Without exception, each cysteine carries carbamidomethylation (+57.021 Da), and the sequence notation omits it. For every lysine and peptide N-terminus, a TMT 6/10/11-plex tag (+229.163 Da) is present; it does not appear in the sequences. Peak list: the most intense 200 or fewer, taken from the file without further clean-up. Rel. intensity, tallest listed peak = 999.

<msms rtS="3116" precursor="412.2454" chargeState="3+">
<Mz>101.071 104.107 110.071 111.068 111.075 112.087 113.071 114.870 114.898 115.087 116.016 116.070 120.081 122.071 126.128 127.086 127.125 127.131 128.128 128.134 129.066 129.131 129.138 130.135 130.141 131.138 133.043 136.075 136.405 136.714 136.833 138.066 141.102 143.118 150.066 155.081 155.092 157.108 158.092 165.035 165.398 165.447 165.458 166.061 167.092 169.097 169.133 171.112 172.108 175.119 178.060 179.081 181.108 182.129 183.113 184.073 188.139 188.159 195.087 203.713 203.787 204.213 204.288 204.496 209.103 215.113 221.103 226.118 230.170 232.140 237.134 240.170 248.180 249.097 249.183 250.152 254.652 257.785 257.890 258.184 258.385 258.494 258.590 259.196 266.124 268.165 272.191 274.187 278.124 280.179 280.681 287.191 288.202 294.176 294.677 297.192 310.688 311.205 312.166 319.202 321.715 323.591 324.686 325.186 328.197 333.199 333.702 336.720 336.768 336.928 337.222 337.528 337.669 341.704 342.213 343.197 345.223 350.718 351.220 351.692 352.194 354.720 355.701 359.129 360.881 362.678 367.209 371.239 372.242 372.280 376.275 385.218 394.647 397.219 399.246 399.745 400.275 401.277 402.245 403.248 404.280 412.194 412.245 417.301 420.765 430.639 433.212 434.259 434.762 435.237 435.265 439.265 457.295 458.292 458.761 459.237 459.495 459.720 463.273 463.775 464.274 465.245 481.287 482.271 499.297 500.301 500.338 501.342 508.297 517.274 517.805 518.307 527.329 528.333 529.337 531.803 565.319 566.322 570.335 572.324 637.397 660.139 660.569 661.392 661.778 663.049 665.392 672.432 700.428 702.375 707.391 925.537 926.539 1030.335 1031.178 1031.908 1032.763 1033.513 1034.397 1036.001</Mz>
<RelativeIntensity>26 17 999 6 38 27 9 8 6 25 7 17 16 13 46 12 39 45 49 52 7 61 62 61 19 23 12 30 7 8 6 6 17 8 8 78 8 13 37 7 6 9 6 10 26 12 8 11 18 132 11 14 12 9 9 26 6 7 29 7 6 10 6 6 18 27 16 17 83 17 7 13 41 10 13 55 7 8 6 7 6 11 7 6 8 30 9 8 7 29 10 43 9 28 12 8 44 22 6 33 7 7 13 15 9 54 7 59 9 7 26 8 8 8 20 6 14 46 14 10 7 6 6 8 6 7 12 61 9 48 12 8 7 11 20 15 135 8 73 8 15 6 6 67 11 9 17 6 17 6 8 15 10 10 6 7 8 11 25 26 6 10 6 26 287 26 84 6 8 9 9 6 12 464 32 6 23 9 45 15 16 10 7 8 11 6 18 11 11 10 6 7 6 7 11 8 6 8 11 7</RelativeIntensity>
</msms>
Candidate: GLQHAPGIGR
Certainty: 99%
Mods: only the fixed ones | Formula: C51[13C]4H92N17[15N]O14 | Calculated monoisotopic mass: 1233.7145 Da | Precursor error: -0.1 ppm | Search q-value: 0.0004 | Protein match: FAD-dependent oxidoreductase domain-containing protein 1 (Foxred1, Q3TQB2) | Protein positions: 442-451 | Protein's organism: Mus musculus | Order not fixed by the main ion series: none
Peaks accounted for: [(101.071, "immonium Q"), (110.071, "immonium H"), (111.075, "immonium H isotope"), (112.087, "immonium R-NH3"), (126.128, "tag reporter"), (127.086, "int PG-CO"), (127.125, "tag reporter"), (127.131, "tag reporter"), (128.128, "tag reporter"), (128.134, "tag reporter"), (129.131, "tag reporter"), (129.138, "tag reporter"), (130.135, "tag reporter"), (130.141, "tag reporter"), (131.138, "tag reporter"), (141.102, "int AP-CO"), (143.118, "int GI-CO"), (155.081, "int PG"), (157.108, "y1-H2O"), (158.092, "y1-NH3"), (169.097, "int AP"), (171.112, "int GI"), (175.119, "y1"), (181.108, "int HA-CO"), (209.103, "int HA"), (215.113, "y2-NH3"), (226.118, "int APG"), (230.170, "tag ion"), (232.140, "y2"), (250.152, "y5 2+"), (259.196, "a1"), (266.124, "int QH"), (268.165, "int PGI"), (287.191, "b1"), (324.686, "b4-NH3 2+"), (325.186, "int PGIG"), (328.197, "y3-NH3"), (333.199, "b4 2+"), (333.702, "b4 2+ isotope"), (345.223, "y3"), (372.280, "a2"), (385.218, "y4-NH3"), (400.275, "b2"), (401.277, "b2 isotope"), (402.245, "y4"), (403.248, "y4 isotope"), (412.245, "p 3+"), (482.271, "y5-NH3"), (499.297, "y5"), (500.301, "y5 isotope"), (500.338, "a3"), (501.342, "a3 isotope"), (528.333, "b3"), (529.337, "b3 isotope"), (570.335, "y6"), (637.397, "a4"), (665.392, "b4"), (707.391, "y7")]

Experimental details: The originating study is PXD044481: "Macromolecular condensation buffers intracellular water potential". Derived from Mus musculus. Proteins were cut into peptides with trypsin. Acquired on Q Exactive with HCD.